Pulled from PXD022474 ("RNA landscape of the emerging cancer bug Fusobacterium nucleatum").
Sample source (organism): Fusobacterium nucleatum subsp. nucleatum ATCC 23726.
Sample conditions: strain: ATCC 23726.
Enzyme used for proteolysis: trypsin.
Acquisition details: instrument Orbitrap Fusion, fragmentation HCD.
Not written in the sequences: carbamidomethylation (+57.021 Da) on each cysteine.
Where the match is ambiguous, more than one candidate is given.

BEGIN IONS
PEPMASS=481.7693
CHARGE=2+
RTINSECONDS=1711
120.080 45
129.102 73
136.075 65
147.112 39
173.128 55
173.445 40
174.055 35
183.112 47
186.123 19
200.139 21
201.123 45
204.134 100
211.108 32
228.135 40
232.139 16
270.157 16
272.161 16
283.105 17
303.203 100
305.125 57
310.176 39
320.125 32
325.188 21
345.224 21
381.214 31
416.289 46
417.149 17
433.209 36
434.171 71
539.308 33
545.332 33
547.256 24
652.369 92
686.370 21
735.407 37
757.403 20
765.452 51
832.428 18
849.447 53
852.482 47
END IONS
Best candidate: INW[Trp->Kynurenin]EIVGK
Estimated probability: 90%
Runners-up: none
Chemical formula: C44H71N11O13 | Monoisotopic mass: 961.5233 Da | Explained intensity: 46% | Cleavages seen: 7 of 7 | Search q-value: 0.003 | From protein: YARHG domain-containing protein (HMPREF0397_1238, D5RDF3) | Neutral mass: 961.524 Da
Assignments:
mz,ion
147.112,y1
204.134,y2
303.203,y3
416.289,y4
545.332,y5
735.407,y6
849.447,y7
228.135,b2
547.256,b4
129.102,y1-H2O
186.123,y2-H2O
832.428,y7-NH3
211.108,b2-NH3
200.139,a2
433.209,internal W[Trp->Kynurenin]EI
434.171,internal NW[Trp->Kynurenin]E